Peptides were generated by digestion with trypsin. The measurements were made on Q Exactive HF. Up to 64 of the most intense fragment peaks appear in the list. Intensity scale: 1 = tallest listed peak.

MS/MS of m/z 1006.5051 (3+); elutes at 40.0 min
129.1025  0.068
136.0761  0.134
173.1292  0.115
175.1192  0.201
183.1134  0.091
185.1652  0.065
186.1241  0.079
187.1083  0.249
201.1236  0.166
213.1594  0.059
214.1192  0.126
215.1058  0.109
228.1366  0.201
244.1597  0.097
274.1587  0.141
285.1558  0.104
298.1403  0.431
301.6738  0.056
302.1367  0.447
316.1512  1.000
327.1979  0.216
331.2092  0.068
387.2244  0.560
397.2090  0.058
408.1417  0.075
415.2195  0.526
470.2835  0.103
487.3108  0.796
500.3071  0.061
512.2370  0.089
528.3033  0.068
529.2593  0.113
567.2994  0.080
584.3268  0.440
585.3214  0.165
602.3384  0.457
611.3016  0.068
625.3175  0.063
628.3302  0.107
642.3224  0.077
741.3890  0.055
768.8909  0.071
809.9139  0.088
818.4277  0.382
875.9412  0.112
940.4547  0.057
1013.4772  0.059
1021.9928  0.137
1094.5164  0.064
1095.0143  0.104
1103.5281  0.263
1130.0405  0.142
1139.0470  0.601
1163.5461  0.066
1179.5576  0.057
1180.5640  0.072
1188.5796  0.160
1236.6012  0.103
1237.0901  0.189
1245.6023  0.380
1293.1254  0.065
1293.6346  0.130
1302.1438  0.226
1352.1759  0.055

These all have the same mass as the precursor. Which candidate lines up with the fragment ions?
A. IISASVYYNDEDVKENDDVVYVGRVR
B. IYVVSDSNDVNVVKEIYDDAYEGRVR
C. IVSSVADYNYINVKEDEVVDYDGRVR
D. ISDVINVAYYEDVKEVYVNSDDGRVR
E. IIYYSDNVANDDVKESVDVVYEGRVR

D
A count of matched b and y ions gives 3 for A, 3 for B, 7 for C, 20 for D and 3 for E.

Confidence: confident
Explained peaks: 136.0761 is imm(Y); 173.1292 is a(2)+; 175.1192 is y(1)+; 183.1134 is b(2)-H2O+; 185.1652 is int(VI-CO); 186.1241 is int(NV-CO); 201.1236 is b(2)+; 213.1594 is int(VI); 214.1192 is int(NV); 228.1366 is int(IN); 244.1597 is y(4)++; 285.1558 is int(NVA); 298.1403 is b(3)-H2O+; 301.6738 is y(5)++; 302.1367 is int(SDV); 316.1512 is b(3)+; 387.2244 is a(4)+; 397.2090 is b(4)-H2O+; 408.1417 is int(YED); 415.2195 is b(4)+; 470.2835 is y(4)-NH3+; 487.3108 is y(4)+; 500.3071 is a(5)+; 528.3033 is b(5)+; 584.3268 is y(5)-H2O+; 602.3384 is y(5)+; 625.3175 is b(6)-NH3+; 768.8909 is y(13)++; 809.9139 is y(14)-NH3++; 818.4277 is y(14)++; 875.9412 is y(15)++; 940.4547 is y(16)++; 1013.4772 is y(17)-NH3++; 1021.9928 is y(17)++; 1094.5164 is y(18)-H2O++; 1095.0143 is y(18)-NH3++; 1103.5281 is y(18)++; 1130.0405 is y(19)-H2O++; 1139.0470 is y(19)++; 1163.5461 is y(10)-NH3+; 1180.5640 is y(10)+; 1188.5796 is y(20)++; 1236.6012 is y(21)-H2O++; 1237.0901 is y(21)-NH3++; 1245.6023 is y(21)++; 1293.6346 is y(22)-NH3++; 1302.1438 is y(22)++